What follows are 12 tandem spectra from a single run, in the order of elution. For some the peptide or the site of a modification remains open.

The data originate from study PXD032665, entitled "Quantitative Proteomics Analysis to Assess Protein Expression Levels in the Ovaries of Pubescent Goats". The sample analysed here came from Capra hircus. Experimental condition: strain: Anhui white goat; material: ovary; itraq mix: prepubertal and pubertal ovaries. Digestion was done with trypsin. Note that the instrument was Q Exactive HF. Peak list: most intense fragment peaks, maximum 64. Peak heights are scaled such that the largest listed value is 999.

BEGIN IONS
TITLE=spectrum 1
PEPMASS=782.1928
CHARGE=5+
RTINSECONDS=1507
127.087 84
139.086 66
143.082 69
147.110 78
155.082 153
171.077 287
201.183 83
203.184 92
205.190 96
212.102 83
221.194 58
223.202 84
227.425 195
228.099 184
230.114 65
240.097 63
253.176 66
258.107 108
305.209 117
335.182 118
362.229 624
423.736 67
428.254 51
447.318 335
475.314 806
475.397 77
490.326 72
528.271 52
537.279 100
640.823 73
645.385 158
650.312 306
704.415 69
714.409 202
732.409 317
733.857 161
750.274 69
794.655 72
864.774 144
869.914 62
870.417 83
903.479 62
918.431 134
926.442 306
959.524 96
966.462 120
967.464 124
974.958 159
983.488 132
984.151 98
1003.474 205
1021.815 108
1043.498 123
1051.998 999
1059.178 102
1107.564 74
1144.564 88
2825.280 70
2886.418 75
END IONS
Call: [+304.2054]-GIP[+15.9949]GSP[+15.9949]GGPGSDGK[+304.2054]PGPP[+15.9949]GSQGETGRP[+15.9949]GPP[+15.9949]GSP[+15.9949]GPR
Posterior probability: 0.30
Fragment matches: internal GP-CO at 127.087 | internal P[+15.9949]G-CO at 143.082 | internal GP at 155.082 | internal P[+15.9949]G at 171.077 | internal GGP at 212.102 | internal P[+15.9949]GG at 228.099 | internal P[+15.9949]GS-H2O at 240.097 | internal P[+15.9949]GS at 258.107 | b1 at 362.229 | a2 at 447.318 | b2 at 475.314 | internal GK[+304.2054] at 490.326 | y13++ at 640.823 | b4 at 645.385 | y20+++ at 650.312 | b5-H2O at 714.409 | b5 at 732.409 | y15++ at 733.857 | y24+++ at 864.774 | y18++ at 869.914 | y18++ isotope at 870.417 | y19++ at 926.442 | b8 at 959.524 | y10 at 966.462 | y10 isotope at 967.464 | y20++ at 974.958 | y28+++ at 983.488 | y21++ at 1003.474 | y22-NH3++ at 1043.498 | y22++ at 1051.998 | y31+++ at 1059.178

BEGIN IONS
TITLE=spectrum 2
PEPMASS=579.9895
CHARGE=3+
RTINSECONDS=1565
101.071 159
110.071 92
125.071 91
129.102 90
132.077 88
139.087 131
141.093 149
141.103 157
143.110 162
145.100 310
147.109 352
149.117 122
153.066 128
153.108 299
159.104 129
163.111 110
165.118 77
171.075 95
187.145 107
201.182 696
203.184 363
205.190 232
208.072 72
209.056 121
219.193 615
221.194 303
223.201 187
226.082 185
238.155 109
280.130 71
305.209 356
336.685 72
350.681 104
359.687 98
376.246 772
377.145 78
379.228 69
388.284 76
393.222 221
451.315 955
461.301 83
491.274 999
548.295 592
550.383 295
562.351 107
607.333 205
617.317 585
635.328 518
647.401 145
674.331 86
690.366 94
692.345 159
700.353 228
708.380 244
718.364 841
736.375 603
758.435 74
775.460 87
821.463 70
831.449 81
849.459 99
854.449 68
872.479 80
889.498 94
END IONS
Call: [+304.2054]-ADGSTINQN[-17.0265]VK[+304.2054]
Posterior probability: 0.65
Close rivals: [+304.2054]-ADGSTINQ[-17.0265]NVK[+304.2054] (confidence 0.10)
Fragment matches for the leading candidate: imm(Q) at 101.071 | internal QN[-17.0265] at 226.082 | intact tag at 305.209 | b1 at 376.246 | y1 at 451.315 | b2 at 491.274 | b3 at 548.295 | y2 at 550.383 | a4 at 607.333 | b4-H2O at 617.317 | b4 at 635.328 | y3 at 647.401 | a5 at 708.380 | b5-H2O at 718.364 | b5 at 736.375 | y4-NH3 at 758.435 | y4 at 775.460 | a6 at 821.463 | b6-H2O at 831.449 | b6 at 849.459 | y5-NH3 at 872.479 | y5 at 889.498

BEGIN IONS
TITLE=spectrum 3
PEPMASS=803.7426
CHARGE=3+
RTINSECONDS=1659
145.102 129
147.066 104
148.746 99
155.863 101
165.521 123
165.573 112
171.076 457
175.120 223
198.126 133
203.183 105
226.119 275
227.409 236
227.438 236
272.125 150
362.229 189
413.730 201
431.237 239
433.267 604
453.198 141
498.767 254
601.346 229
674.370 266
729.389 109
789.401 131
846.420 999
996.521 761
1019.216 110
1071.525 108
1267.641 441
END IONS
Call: [+304.2054]-GAP[+15.9949]GADGPAGAP[+15.9949]GTP[+15.9949]GPQGIAGQR
Posterior probability: 0.70
Fragment matches: internal P[+15.9949]G at 171.076 | y1 at 175.120 | internal PQ at 226.119 | internal P[+15.9949]GT at 272.125 | b1 at 362.229 | y8++ at 413.730 | y4 at 431.237 | b2 at 433.267 | y10++ at 498.767 | y6 at 601.346 | b5 at 674.370 | y7 at 729.389 | b6 at 789.401 | b7 at 846.420 | y10 at 996.521 | b10 at 1071.525 | y13 at 1267.641

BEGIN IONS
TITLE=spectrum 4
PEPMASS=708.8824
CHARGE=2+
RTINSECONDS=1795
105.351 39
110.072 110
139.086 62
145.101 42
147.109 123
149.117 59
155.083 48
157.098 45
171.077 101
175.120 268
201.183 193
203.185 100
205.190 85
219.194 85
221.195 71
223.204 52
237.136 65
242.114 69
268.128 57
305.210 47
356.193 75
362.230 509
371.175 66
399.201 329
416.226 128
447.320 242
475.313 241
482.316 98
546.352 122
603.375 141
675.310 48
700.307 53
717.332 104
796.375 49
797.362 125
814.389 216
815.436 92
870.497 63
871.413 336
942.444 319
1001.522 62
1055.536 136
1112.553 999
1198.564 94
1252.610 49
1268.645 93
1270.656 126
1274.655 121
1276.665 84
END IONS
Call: [+304.2054]-GLAGPP[+15.9949]GMP[+15.9949]GAR
Posterior probability: 0.70
Fragment matches: internal GP at 155.083 | internal P[+15.9949]G at 171.077 | y1 at 175.120 | internal P[+15.9949]GA at 242.114 | internal GPP[+15.9949] at 268.128 | intact tag at 305.210 | b1 at 362.230 | y4-NH3 at 399.201 | y4 at 416.226 | a2 at 447.320 | b2 at 475.313 | b3 at 546.352 | b4 at 603.375 | y7-NH3 at 700.307 | y7 at 717.332 | y8-NH3 at 797.362 | y8 at 814.389 | b7 at 870.497 | y9 at 871.413 | y10 at 942.444 | b8 at 1001.522 | y11 at 1055.536

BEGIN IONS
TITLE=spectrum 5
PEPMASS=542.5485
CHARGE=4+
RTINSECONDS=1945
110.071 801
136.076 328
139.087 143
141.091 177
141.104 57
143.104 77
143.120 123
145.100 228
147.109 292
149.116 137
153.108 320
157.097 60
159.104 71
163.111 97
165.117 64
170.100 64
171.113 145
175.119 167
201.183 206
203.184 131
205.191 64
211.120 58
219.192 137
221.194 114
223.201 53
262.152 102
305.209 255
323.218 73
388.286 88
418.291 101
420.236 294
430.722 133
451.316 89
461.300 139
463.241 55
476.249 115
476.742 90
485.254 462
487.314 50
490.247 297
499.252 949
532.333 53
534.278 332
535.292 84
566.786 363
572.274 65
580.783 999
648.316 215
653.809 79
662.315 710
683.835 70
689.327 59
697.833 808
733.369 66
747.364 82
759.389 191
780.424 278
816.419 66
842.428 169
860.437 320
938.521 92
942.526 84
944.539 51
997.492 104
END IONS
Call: unassigned

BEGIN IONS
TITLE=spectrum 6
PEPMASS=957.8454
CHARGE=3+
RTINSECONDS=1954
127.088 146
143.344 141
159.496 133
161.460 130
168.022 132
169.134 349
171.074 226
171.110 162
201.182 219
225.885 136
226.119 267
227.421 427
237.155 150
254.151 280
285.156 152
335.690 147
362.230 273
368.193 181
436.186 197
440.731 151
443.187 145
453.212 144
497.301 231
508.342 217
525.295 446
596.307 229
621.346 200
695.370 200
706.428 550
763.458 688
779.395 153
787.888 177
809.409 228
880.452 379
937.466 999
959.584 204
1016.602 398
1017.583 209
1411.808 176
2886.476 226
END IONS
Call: [+304.2054]-GYP[+15.9949]GNAGPVGAAGAP[+15.9949]GPQGPVGPTGK[+304.2054]
Posterior probability: 0.30
Fragment matches: internal P[+15.9949]G at 171.074 | internal PQ at 226.119 | internal GPV at 254.151 | b1 at 362.230 | internal P[+15.9949]GPQG at 453.212 | a2 at 497.301 | y2 at 508.342 | b2 at 525.295 | b4 at 695.370 | y4 at 706.428 | y5 at 763.458 | b5 at 809.409 | b6 at 880.452 | b7 at 937.466 | y7 at 959.584 | y8 at 1016.602 | y12 at 1411.808

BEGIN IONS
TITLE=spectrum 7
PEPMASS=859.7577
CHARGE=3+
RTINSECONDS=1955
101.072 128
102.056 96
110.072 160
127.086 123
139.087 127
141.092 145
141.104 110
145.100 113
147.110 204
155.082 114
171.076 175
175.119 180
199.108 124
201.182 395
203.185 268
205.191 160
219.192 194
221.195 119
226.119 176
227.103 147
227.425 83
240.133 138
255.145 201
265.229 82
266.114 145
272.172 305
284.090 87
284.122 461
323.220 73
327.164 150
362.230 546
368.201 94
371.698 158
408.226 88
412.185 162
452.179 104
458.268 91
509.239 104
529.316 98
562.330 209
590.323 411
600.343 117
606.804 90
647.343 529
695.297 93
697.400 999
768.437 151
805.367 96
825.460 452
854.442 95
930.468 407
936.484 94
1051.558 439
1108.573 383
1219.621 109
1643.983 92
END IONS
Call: [+304.2054]-GPMGP[+15.9949]P[+15.9949]GPQGEQGPEGAPAASVPR
Posterior probability: 0.75
Fragment matches: imm(Q) at 101.072 | imm(E) at 102.056 | internal GP-CO at 127.086 | internal GP at 155.082 | internal GP[+15.9949] at 171.076 | y1 at 175.119 | internal P[+15.9949]P[+15.9949]-CO at 199.108 | internal PQ at 226.119 | internal P[+15.9949]P[+15.9949] at 227.103 | internal APA at 240.133 | y2-NH3 at 255.145 | y2 at 272.172 | internal GP[+15.9949]P[+15.9949] at 284.122 | internal PAAS at 327.164 | b1 at 362.230 | internal PQGE at 412.185 | y4 at 458.268 | internal P[+15.9949]P[+15.9949]GPQ at 509.239 | y5 at 529.316 | a3 at 562.330 | b3 at 590.323 | y6 at 600.343 | b4 at 647.343 | y7 at 697.400 | y8 at 768.437 | y9 at 825.460 | b7 at 930.468 | y10-H2O at 936.484 | y11 at 1051.558 | y12 at 1108.573 | y13-NH3 at 1219.621

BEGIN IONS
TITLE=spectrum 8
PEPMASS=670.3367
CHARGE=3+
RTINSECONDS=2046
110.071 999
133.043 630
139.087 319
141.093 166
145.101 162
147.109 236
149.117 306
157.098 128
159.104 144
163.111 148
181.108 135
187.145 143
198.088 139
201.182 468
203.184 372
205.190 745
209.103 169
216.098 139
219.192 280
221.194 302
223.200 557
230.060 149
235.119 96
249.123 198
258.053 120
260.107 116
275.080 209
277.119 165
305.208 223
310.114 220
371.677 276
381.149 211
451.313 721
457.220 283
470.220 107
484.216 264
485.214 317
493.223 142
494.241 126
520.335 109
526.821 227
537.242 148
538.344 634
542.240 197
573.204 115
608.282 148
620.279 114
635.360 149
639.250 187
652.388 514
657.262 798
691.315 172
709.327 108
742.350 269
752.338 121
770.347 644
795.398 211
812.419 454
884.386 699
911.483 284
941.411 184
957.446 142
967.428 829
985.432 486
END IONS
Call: FEAHGDINTIVC[+57.0215]NSK[+304.2054]
Posterior probability: 0.99
Fragment matches: imm(H) at 110.071 | imm(C(cam)) at 133.043 | internal AH-CO at 181.108 | internal NT-H2O at 198.088 | internal AH at 209.103 | internal NT at 216.098 | a2 at 249.123 | internal VC[+57.0215] at 260.107 | internal C[+57.0215]N at 275.080 | b2 at 277.119 | internal HGD at 310.114 | internal AHGD at 381.149 | y1 at 451.313 | a4 at 457.220 | b9-H2O++ at 484.216 | b4 at 485.214 | b9++ at 493.223 | y2-H2O at 520.335 | y2 at 538.344 | b5 at 542.240 | y3-NH3 at 635.360 | b6-H2O at 639.250 | y3 at 652.388 | b6 at 657.262 | a7 at 742.350 | b7-H2O at 752.338 | b7 at 770.347 | y4-NH3 at 795.398 | y4 at 812.419 | b8 at 884.386 | y5 at 911.483 | b9-H2O at 967.428 | b9 at 985.432

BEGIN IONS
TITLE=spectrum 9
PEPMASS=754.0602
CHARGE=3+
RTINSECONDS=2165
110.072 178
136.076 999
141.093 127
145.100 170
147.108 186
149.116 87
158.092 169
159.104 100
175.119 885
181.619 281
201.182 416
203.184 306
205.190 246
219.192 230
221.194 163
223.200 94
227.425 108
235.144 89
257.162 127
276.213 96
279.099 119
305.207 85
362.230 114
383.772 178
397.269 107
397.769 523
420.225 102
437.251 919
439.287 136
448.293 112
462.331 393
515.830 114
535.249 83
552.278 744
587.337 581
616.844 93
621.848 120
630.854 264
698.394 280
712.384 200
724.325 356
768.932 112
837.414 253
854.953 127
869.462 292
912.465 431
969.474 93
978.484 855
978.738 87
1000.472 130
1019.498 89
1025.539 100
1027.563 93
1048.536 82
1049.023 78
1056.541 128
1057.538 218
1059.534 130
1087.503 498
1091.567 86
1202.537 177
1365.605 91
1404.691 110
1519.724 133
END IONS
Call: unknown

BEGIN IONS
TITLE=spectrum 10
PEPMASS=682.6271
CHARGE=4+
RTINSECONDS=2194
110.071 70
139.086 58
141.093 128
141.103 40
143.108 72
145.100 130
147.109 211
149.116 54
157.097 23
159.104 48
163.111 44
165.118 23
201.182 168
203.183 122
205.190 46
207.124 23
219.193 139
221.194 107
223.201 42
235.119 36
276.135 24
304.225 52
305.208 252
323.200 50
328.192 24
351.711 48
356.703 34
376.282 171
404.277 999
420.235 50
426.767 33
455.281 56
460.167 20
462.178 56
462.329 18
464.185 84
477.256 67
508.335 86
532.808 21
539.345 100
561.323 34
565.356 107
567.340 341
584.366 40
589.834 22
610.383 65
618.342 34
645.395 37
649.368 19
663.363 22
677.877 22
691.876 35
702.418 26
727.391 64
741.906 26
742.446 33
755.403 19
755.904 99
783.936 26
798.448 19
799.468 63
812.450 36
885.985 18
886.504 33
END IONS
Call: [+304.2054]-D[+57.0215]K[+304.2054]PDNFQLFQSPHGK[+304.2054]
Posterior probability: 0.15
Close rivals: [+304.2054]-DK[+304.2054]PDNFQLFQSPH[+57.0215]GK[+304.2054] (confidence 0.15)
Fragment matches for the leading candidate: imm(H) at 110.071 | intact tag at 305.208 | y3++ at 323.200 | b2++ at 455.281 | b1 at 477.256 | y2 at 508.335 | b4++ at 561.323 | b5++ at 618.342 | y3 at 645.395 | b6++ at 691.876 | y4 at 742.446 | b7++ at 755.904 | b8++ at 812.450 | b9++ at 885.985

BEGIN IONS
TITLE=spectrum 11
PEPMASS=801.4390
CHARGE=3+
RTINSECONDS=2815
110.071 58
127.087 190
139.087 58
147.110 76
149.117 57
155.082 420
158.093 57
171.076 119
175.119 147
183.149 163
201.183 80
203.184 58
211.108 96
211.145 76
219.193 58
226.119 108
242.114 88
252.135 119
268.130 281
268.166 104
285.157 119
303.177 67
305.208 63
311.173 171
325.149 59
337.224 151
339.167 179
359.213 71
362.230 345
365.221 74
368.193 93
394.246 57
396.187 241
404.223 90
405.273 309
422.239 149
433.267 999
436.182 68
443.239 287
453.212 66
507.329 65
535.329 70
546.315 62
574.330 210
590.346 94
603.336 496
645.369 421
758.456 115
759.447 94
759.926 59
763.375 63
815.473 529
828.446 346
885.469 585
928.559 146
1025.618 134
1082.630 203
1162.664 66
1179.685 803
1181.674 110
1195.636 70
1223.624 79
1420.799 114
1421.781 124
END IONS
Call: [+304.2054]-GAP[+15.9949]GPQGPP[+15.9949]GAPGPLGIAGLTGAR
Posterior probability: 0.70
Fragment matches: internal GP-CO at 127.087 | internal GP at 155.082 | y1-NH3 at 158.093 | internal P[+15.9949]G at 171.076 | y1 at 175.119 | internal PL-CO at 183.149 | internal PP[+15.9949] at 211.108 | internal PL at 211.145 | internal PQ at 226.119 | internal AP[+15.9949]G at 242.114 | internal PGP at 252.135 | internal P[+15.9949]GP at 268.130 | internal GPL at 268.166 | y3 at 303.177 | internal GPP[+15.9949]G at 325.149 | internal AP[+15.9949]GP at 339.167 | b1 at 362.230 | internal PGPL at 365.221 | internal P[+15.9949]GPQ at 396.187 | y4 at 404.223 | a2 at 405.273 | internal PGPLG at 422.239 | b2 at 433.267 | internal P[+15.9949]GPQG at 453.212 | b3 at 546.315 | y6 at 574.330 | y13++ at 590.346 | b4 at 603.336 | y7 at 645.369 | y8 at 758.456 | y9 at 815.473 | b6 at 828.446 | b7 at 885.469 | y10 at 928.559 | y11 at 1025.618 | y12 at 1082.630 | y13-NH3 at 1162.664 | y13 at 1179.685 | a11 at 1195.636 | b11 at 1223.624 | y16 at 1420.799

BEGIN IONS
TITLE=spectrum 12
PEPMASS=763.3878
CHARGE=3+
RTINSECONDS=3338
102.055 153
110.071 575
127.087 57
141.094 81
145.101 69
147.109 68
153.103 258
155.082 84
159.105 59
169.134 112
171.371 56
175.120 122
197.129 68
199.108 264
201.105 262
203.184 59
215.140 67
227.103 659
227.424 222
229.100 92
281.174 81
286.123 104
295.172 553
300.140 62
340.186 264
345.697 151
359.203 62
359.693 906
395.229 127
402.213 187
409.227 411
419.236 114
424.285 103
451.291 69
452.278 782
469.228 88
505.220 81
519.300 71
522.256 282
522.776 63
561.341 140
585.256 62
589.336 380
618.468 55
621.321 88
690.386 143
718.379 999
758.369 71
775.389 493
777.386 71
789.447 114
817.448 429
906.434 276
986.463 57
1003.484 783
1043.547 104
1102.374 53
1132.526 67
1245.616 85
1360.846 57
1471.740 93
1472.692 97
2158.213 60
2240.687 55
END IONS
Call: [+304.2054]-FHEVPELEPMGPVCPFR
Posterior probability: 0.80
Close rivals: [+304.2054]-FHEVPELEPMPGVCPFR (confidence 0.15)
Fragment matches for the leading candidate: imm(E) at 102.055 | imm(H) at 110.071 | internal GP-CO at 127.087 | internal GP at 155.082 | internal VP-CO at 169.134 | y1 at 175.120 | internal VP at 197.129 | internal PE-CO at 199.108 | internal PM-CO at 201.105 | internal PE at 227.103 | internal PM at 229.100 | internal PMG at 286.123 | b2++ at 295.172 | internal PEL at 340.186 | b3++ at 359.693 | y3-NH3 at 402.213 | b4++ at 409.227 | y3 at 419.236 | a1 at 424.285 | b1 at 452.278 | internal PELE at 469.228 | y4-NH3 at 505.220 | y4 at 522.256 | a2 at 561.341 | b2 at 589.336 | y5 at 621.321 | a3 at 690.386 | b3 at 718.379 | y7-NH3 at 758.369 | y7 at 775.389 | y14-NH3++ at 777.386 | b4 at 817.448 | y8 at 906.434 | y9-NH3 at 986.463 | y9 at 1003.484 | b6 at 1043.547 | y10 at 1132.526 | y11 at 1245.616